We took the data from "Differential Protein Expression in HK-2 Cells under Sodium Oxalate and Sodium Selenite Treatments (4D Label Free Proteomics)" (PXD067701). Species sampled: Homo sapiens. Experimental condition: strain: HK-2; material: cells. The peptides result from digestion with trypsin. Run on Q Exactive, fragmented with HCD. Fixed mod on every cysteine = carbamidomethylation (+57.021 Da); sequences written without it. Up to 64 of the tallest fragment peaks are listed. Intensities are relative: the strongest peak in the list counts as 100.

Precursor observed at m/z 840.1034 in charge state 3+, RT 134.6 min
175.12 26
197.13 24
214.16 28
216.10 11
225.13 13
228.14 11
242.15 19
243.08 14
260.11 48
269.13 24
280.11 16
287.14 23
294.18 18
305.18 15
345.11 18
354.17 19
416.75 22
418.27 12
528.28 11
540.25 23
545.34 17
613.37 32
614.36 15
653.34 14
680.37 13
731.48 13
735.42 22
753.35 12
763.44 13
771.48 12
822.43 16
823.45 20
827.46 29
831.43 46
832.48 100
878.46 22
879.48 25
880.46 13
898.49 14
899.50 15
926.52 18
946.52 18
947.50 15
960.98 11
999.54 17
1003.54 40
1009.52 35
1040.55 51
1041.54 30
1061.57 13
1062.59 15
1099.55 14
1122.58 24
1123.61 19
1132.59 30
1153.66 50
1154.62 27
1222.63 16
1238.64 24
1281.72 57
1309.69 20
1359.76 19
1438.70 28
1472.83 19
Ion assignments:
- y1, 175.12
- y6, 735.42
- y7, 832.48
- y8, 946.52
- y9, 1003.54
- y10, 1132.59
- y12²⁺, 680.37
- b2, 260.11
- int(PPV), 294.18
Best candidate: VCFTYDLFLNLEGNPPVNHLR
Estimated probability: 0.90
Close rivals: none
Mods: only the fixed ones; Calculated monoisotopic mass: 2517.2475 Da; Precursor mass error: +16.2 ppm; Intensity explained: 22%; Bonds covered: 8 of 20; From protein: Protein ENL (MLLT1, Q03111); Position in protein: 98-118; Precursor neutral mass: 2517.288 Da; Order taken from the database: V1-C2, F3-L9, N10-L11, P16-L20